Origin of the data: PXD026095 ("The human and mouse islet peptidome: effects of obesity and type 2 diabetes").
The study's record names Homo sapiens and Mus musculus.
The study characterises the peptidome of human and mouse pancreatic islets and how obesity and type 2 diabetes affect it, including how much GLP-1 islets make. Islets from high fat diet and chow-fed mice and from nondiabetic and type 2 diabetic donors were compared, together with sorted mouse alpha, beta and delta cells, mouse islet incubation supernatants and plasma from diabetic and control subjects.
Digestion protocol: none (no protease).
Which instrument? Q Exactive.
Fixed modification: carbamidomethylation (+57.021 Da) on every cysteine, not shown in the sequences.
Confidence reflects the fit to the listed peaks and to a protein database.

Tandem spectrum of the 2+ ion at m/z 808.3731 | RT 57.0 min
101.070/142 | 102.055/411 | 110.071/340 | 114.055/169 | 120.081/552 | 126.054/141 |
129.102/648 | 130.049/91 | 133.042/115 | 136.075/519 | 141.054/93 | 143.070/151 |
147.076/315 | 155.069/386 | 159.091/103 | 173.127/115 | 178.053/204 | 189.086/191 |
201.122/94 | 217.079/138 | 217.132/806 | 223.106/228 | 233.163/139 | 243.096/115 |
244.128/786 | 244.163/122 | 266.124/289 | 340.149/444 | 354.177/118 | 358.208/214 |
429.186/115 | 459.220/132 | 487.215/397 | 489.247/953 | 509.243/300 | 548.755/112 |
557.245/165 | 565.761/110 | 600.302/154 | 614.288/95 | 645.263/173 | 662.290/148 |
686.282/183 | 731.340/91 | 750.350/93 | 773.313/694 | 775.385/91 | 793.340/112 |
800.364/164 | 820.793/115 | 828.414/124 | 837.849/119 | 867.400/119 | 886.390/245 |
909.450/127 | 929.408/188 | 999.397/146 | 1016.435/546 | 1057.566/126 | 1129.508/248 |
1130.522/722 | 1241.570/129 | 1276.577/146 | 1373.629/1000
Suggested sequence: [+42.0106]-AEPFLSEYQHQPQ
How sure: firm
Mods: acetylation on the N-terminus
Chemical formula: C73H102N18O24
Monoisotopic mass: 1614.7314 Da
Source protein: Protein HEXIM1 (HEXIM1, O94992)
Observed mass: 1614.732 Da
Ions assigned:
101.070	imm(Q)
102.055	imm(E)
110.071	imm(H)
114.055	b1
120.081	imm(F)
130.049	y1-NH3
136.075	imm(Y)
147.076	y1
243.096	b2
244.128	y2
340.149	b3
354.177	y3-H2O
358.208	int. PFL
429.186	int. YQH
459.220	a4
487.215	b4
509.243	y4
557.245	int. YQHQ
600.302	b5
800.364	y6
929.408	y7
999.397	y8-NH3
1016.435	y8
1129.508	y9
1276.577	y10
1373.629	y11